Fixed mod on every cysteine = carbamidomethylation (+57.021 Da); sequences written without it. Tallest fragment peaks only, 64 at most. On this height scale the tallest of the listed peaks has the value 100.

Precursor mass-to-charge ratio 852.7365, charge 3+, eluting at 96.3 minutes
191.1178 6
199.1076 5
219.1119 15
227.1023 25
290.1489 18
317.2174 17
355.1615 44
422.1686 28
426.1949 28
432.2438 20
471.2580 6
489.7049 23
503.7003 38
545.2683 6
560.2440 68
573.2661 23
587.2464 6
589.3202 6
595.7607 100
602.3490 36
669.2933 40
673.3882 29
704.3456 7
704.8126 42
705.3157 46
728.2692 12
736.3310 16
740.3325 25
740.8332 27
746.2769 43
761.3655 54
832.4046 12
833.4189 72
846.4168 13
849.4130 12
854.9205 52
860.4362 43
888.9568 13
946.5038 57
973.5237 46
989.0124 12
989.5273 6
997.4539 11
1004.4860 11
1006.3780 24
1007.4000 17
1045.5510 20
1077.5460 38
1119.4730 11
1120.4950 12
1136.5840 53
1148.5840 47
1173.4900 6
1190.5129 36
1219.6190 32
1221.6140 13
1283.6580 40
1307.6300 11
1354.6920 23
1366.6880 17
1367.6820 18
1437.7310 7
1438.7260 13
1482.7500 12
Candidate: CPDATSNPYLAFAAMLCAGIDGIK (prob. 95%); alternatively PCDATSNPYLAFAAMLCAGIDGIK (prob. 5%)
Two adjacent residues could be the other way round.
Mods: only the fixed ones
Molecular formula: C111H174N28O35S3
Mass error: +0.7 ppm
Precursor neutral mass: 2555.188 Da
Residues whose order the peaks leave open: C1-N7, P8-L10, G19-I20, G22-K24
Identified fragments (first sequence): 833.4189 (y(8)); 946.5038 (y(9)); 1148.5840 (y(11)); 746.2769 (b(7)); 1077.5460 (y(10)); 1190.5129 (b(11)); 602.3490 (y(6)); 1219.6190 (y(12)); 673.3882 (y(7)); 432.2438 (y(4)); 290.1489 (int. AFA); 1367.6820 (y(13) iso1); 1366.6880 (y(13)); 317.2174 (y(3)); 728.2692 (b(7)-H2O); 1119.4730 (b(10)); 1437.7310 (y(14)); 1173.4900 (b(11)-NH3)

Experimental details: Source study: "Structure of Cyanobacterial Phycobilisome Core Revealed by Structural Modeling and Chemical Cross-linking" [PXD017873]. This sample is of Synechocystis sp. PCC 6803 substr. GT-S origin. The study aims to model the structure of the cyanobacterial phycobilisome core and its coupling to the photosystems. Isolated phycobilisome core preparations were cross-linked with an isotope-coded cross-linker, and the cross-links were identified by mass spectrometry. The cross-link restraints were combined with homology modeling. Conditions of this sample: treatment: BS3 chemical cross-linking. Proteins were cut into peptides with trypsin. For these measurements the instrument was Q Exactive HF.